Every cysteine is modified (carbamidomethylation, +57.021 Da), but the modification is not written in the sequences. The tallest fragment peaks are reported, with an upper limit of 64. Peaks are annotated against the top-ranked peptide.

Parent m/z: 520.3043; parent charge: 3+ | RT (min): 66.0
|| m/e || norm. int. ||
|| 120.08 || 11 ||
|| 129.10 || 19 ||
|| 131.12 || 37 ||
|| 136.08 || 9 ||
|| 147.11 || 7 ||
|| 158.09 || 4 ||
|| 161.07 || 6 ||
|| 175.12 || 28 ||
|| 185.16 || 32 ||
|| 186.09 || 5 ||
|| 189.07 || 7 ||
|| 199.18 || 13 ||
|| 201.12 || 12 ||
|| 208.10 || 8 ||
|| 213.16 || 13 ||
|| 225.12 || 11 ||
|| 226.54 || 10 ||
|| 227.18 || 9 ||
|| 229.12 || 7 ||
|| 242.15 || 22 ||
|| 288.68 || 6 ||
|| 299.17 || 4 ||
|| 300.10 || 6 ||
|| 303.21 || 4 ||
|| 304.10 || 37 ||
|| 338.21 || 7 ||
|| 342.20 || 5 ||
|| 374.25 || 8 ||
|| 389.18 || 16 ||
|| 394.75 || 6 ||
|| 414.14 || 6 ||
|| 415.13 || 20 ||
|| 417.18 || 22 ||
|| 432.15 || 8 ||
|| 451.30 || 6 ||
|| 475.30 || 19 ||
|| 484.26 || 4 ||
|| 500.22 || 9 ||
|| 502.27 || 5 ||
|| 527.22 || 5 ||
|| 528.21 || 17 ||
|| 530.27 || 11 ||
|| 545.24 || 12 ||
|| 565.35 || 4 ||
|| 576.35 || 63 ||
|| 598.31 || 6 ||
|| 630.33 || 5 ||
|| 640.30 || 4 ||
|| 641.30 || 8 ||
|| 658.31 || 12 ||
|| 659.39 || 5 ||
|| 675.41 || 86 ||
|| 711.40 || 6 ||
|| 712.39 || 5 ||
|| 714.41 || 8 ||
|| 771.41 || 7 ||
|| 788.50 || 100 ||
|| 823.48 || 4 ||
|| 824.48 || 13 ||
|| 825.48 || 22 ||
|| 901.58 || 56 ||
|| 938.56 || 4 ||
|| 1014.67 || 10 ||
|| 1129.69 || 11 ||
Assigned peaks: 175.12 (y1 +R), 303.21 (y2 +K), 374.25 (y3 +A), 475.30 (y4 +T), 576.35 (y5 +T), 288.68 (y5++), 675.41 (y6 +V), 338.21 (y6++), 788.50 (y7 +I), 394.75 (y7++), 901.58 (y8 +I), 451.30 (y8++), 1014.67 (y9 +I), 1129.69 (y10 +D), 565.35 (y10++), 242.15 (b2 +IQ), 299.17 (b3 +G), 545.24 (b5 +MD), 771.41 (b7 +II), 158.09 (y1-NH3), 714.41 (y13-H2O++), 225.12 (b2-NH3), 528.21 (b5-NH3), 641.30 (b6-NH3), 161.07 (int(GM-CO)), 185.16 (int(IV-CO)), 186.09 (int(QG)), 189.07 (int(GM)), 199.18 (int(II-CO)), 201.12 (int(VT)), 213.16 (int(IV)), 227.18 (int(II)), 229.12 (int(DI)), 304.10 (int(GMD)), 342.20 (int(DII)), 417.18 (int(GMDI)), 432.15 (int(QGMD))
Sequence: IQGMDIIIVTTAKR
Match confidence: firm
Chemical formula: C68H123N19O20S
Calculated monoisotopic mass: 1557.8912 Da
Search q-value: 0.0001
Source protein: Large ribosomal subunit protein uL5 (rplE, H9UD85)
Organism: Fervidobacterium pennivorans
Observed mass: 1557.891 Da
Order taken from the database: I1-Q2

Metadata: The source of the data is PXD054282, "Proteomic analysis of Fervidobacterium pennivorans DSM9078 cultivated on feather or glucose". The analysed material came from Fervidobacterium pennivorans DSM 9078. Digested with trypsin. MS instrument: Orbitrap Exploris 480.